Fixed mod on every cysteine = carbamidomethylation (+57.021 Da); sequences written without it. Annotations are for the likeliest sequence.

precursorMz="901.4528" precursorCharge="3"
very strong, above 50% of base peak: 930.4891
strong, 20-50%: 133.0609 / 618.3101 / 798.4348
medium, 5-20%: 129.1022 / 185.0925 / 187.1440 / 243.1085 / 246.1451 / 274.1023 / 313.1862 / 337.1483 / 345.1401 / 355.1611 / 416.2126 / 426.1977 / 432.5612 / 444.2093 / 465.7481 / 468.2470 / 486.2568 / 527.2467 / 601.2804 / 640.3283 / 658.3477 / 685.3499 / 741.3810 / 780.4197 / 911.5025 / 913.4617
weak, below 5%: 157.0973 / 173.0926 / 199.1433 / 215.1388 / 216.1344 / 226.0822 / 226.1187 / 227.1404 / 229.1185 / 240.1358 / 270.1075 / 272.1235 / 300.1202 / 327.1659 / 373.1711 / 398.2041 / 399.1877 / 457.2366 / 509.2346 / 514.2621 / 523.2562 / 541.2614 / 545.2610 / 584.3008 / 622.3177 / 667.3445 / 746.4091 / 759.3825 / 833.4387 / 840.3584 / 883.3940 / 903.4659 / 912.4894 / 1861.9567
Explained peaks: y1 +N at 133.0609, y2 +L at 246.1451, y6 at 618.3101, y7 +K at 746.4091, y8 +S at 833.4387, y9 +P at 930.4891, y9(2+) at 465.7481, b2 +AT at 173.0926, b4 +DG at 345.1401, b5 +V at 444.2093, b6 +T at 545.2610, b7 +L at 658.3477, b8 +T at 759.3825, y2-NH3 at 229.1185, y4-H2O at 416.2126, y6-NH3 at 601.2804, y9-H2O at 912.4894, y9-NH3 at 913.4617, y9-NH3(2+) at 457.2366, b3-H2O at 270.1075, b5-H2O at 426.1977, b6-H2O at 527.2467, b7-H2O at 640.3283, b8-H2O at 741.3810, int. GV-CO at 129.1022, int. GV at 157.0973, int. PS at 185.0925, int. TL-CO at 187.1440, int. TL at 215.1388, int. SK at 216.1344, int. NQ at 243.1085, int. DGV at 272.1235, int. TDG at 274.1023, int. PSK at 313.1862, int. TDGV at 373.1711, int. PSSTL at 486.2568, int. PSKPSS at 584.3008
Top hit: ATDGVTLTGINQTGDQSLPSKPSSTLN
Match probability: 90%
Elemental formula: C112H188N32O45 | Calculated mass: 2701.3406 Da | Precursor mass error: -1.5 ppm | Intensity explained: 73% | Cleavages seen: 12 of 26 | Protein: Protein kinase C and casein kinase substrate in neurons protein 2 (PACSIN2, Q9UNF0) | Position in protein: 320-346 | Neutral mass: 2701.337 Da | Order not shown by the fragments: A1-T2, D3-G4, G9-L18, P22-T25

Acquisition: The sample comes from Homo sapiens. These are HCD spectra.